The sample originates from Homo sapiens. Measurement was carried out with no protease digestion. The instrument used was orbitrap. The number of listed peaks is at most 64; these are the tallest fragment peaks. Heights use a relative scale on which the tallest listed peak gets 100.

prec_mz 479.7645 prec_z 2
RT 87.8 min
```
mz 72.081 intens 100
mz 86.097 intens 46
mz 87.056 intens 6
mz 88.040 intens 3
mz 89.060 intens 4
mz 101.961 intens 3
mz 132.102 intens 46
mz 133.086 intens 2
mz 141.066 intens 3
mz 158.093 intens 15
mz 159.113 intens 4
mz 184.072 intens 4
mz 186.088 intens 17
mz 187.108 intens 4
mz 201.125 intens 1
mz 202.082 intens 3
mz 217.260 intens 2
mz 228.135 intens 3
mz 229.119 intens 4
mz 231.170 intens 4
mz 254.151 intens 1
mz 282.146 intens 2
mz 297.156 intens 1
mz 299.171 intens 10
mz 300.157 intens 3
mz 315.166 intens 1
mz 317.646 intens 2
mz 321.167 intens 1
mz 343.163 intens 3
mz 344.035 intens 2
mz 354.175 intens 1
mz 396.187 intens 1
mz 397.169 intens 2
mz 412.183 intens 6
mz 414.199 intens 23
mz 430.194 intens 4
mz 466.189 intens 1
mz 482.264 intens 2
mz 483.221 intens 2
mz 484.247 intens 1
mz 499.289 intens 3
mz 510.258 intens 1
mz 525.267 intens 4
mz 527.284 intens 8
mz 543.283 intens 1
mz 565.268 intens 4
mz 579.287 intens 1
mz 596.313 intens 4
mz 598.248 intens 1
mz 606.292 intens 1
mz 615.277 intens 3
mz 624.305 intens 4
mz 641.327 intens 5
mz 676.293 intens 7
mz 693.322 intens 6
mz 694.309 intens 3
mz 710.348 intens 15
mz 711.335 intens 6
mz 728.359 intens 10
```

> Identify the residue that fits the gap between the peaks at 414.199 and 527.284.
The observed gap, 113.085, agrees with the residue mass of leucine or isoleucine (L/I), 113.084.

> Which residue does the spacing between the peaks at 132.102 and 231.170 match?
The match is valine (V): gap 99.068, residue mass 99.068.

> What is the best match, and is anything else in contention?
* NALDLNSVL | very high, 99%

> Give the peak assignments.
- 72.08: immonium V
- 86.10: immonium L/I
- 132.10: y1
- 414.20: b4
- 186.09: b2
- 710.35: b7-18
- 158.09: a2
- 728.36: b7
- 299.17: b3
- 527.28: b5
- 87.06: a1
- 711.34: b7-17
- 641.33: b6
- 159.11: internal SV-28
- 229.12: internal LD
- 624.31: b6-17
- 430.19: internal DLNS
- 231.17: y2
- 187.11: internal SV
- 184.07: internal NS-18
- 202.08: internal NS
- 228.14: internal LN
- 300.16: internal ALD
- 499.29: a5
- 88.04: immonium D
- 343.16: internal DLN
- 282.15: b3-17
- 397.17: b4-17
- 510.26: b5-17
- 201.13: internal LD-28
- 315.17: internal LNS
- 396.19: b4-18
- 297.16: internal LNS-18